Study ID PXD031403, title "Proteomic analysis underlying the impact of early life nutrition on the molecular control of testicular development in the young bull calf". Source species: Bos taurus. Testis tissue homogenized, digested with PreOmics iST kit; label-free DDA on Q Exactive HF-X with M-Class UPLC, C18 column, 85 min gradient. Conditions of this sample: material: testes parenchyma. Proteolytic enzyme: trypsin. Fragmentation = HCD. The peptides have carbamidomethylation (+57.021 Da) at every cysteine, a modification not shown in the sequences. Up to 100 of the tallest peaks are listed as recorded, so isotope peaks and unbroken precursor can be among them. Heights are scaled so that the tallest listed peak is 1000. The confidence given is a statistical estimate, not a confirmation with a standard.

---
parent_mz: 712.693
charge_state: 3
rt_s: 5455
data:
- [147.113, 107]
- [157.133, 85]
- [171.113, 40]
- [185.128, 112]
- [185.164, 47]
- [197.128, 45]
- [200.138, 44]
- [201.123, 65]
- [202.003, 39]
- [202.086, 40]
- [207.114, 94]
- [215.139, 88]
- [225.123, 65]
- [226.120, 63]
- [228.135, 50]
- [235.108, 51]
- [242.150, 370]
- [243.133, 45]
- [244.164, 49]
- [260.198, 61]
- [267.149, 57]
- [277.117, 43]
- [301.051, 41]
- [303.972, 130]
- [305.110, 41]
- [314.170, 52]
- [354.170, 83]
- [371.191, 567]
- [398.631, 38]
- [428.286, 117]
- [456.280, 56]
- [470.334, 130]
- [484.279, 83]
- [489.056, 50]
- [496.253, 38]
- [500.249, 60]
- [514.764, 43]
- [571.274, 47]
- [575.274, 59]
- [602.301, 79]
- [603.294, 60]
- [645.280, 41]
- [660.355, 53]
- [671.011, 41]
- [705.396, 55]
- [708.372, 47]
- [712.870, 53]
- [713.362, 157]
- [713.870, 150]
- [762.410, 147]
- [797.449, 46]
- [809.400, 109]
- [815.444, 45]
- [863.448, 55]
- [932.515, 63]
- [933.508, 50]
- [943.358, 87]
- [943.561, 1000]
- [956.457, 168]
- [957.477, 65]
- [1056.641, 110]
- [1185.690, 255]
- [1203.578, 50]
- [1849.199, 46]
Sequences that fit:
1) ALEWLGDISSGGSTGYNPALK, probability 0.90
Mods: none; Elemental formula: C95H146N24O32; Monoisotopic mass: 2135.0535 Da; Share of listed intensity explained: 13%; Taxon: Bos taurus; Residues the ladder does not order: A1-L2, L5-T14, Y16-N17, P18-A19
Interpreted peaks: 147.113: y1 | 260.198: y2 | 428.286: y4 | 705.396: y6 | 762.410: y7 | 185.128: b2 | 314.170: b3 | 500.249: b4 | 157.133: a2